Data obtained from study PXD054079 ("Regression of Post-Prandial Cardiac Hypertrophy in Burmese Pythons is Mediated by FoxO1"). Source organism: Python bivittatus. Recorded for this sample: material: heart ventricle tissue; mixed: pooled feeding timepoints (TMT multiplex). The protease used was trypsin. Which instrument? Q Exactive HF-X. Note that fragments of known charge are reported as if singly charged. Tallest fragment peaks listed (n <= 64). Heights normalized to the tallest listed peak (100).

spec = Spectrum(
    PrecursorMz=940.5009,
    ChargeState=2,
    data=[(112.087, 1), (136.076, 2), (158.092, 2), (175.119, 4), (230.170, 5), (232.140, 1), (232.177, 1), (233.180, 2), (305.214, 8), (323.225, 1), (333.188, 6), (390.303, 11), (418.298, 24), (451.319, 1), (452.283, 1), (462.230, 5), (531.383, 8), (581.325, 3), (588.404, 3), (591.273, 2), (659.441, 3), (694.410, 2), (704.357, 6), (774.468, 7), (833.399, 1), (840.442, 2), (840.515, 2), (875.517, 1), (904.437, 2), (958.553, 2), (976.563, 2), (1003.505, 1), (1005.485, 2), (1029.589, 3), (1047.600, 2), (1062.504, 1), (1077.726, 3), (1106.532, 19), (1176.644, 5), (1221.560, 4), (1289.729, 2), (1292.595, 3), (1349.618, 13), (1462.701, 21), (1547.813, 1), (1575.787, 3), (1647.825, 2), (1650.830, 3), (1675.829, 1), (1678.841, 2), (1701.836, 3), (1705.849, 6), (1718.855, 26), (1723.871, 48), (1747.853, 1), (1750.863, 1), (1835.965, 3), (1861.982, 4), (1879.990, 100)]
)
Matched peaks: Imm-R-NH3 = 112.087 | y1-NH3 = 158.092 | y1 = 175.119 | y2 = 232.140 | intact tag = 305.214 | y3 = 333.188 | a1 = 390.303 | b1 = 418.298 | y4 = 462.230 | b2 = 531.383 | b3 = 588.404 | y5 = 591.273 | b4 = 659.441 | y6 = 704.357 | b5 = 774.468 | y7 = 833.399 | b6 = 875.517 | y8 = 904.437 | b7-H2O = 958.553 | b7 = 976.563 | y9 = 1005.485 | b8-H2O = 1029.589 | b8 = 1047.600 | y10 = 1106.532 | b9 = 1176.644 | y11 = 1221.560 | b10 = 1289.729 | y12 = 1292.595 | y13 = 1349.618 | y14 = 1462.701 | b12 = 1547.813 | precursor = 1879.990
Proposed peptide: (tmtpro)-ILGADTTAELQ(deam)ETGR (secure)
Modified residues: a TMTpro tag on the N-terminus and deamidation on Q11 | Chemical formula: C73[13C]7H135N19[15N]2O30 | Theoretical neutral mass: 1878.9859 Da | Share of listed intensity explained: 67% | Source protein: ATP synthase subunit alpha (ATP5F1A, A0A9F2WLS9) | Measured neutral mass: 1878.987 Da | Order not fixed by the main ion series: none